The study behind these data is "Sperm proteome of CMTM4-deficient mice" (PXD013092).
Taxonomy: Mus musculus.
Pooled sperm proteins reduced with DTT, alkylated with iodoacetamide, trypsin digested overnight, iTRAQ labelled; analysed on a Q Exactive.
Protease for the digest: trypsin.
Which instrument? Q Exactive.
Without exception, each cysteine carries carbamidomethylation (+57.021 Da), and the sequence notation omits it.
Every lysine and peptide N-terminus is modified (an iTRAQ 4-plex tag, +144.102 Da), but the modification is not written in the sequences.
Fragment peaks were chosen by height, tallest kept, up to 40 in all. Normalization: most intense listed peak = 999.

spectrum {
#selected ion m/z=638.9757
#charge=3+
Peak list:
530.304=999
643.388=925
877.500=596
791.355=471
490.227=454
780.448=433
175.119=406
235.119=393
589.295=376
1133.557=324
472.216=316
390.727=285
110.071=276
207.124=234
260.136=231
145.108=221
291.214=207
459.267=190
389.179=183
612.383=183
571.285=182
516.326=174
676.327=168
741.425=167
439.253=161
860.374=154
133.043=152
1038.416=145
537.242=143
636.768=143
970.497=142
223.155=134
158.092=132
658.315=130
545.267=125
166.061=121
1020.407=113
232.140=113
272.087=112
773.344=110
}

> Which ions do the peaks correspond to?
175.119 -> y1 +R, 232.140 -> y2 +G, 459.267 -> y4 +NI, 530.304 -> y5 +A, 643.388 -> y6 +I, 780.448 -> y7 +H, 390.727 -> y7++, 877.500 -> y8 +P, 439.253 -> y8++, 260.136 -> b1 +D, 389.179 -> b2 +E, 490.227 -> b3 +T, 589.295 -> b4 +V, 676.327 -> b5 +S, 791.355 -> b6 +D, 1038.416 -> b8 +CS, 636.768 -> b10++ +PH, 158.092 -> y1-NH3, 472.216 -> b3-H2O, 571.285 -> b4-H2O, 658.315 -> b5-H2O, 773.344 -> b6-H2O, 1020.407 -> b8-H2O, 207.124 -> int PH-CO, 235.119 -> int PH, 110.071 -> immonium H, 133.043 -> immonium C(cam), 145.108 -> whole tag

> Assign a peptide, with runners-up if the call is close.
DETVSDCSPHIANIGR [almost certain]

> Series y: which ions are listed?
y1, y2, y4, y5, y6, y7 and y8.